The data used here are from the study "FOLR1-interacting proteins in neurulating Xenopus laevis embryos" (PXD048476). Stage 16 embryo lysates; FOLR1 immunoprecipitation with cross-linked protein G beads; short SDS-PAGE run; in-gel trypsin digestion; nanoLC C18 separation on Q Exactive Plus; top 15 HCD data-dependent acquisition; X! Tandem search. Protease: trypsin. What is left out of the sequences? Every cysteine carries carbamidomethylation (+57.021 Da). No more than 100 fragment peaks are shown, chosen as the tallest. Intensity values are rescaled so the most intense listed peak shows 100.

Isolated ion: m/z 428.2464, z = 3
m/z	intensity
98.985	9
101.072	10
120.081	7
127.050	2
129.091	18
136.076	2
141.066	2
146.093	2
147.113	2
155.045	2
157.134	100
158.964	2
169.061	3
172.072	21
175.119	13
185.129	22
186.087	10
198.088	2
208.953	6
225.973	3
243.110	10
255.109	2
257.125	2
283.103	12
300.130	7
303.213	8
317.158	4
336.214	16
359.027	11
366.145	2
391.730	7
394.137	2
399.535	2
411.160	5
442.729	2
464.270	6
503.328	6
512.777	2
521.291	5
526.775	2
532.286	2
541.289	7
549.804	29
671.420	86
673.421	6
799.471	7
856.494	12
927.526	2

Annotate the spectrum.
immonium Q = 101.07, a2+ = 157.13, int GN = 172.07, y1+ = 175.12, b2+ = 185.13, int NA = 186.09, int GNA = 243.11, int AGQ = 257.13, int GNAG = 300.13, y2+ = 303.21, y6++ = 336.21, y7-NH3++ = 391.73, y9++ = 464.27, y4+ = 503.33, y10-NH3++ = 512.78, y10++ = 521.29, y11-NH3++ = 541.29, y11++ = 549.80, y6+ = 671.42, y7+ = 799.47, y8+ = 856.49, y9+ = 927.53

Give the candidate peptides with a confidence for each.
AIGNAGQPASIKR
Assignment confidence: 99%

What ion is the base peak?
The peak at m/z 157.134 is assigned to a2+, which represents the first 2 residues (AI), charge 1+, minus CO.

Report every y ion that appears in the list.
y1, y2, y4, y6, y7, y8, y9, y10 and y11.

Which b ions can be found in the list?
b2.

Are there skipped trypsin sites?
1 skipped, after K12.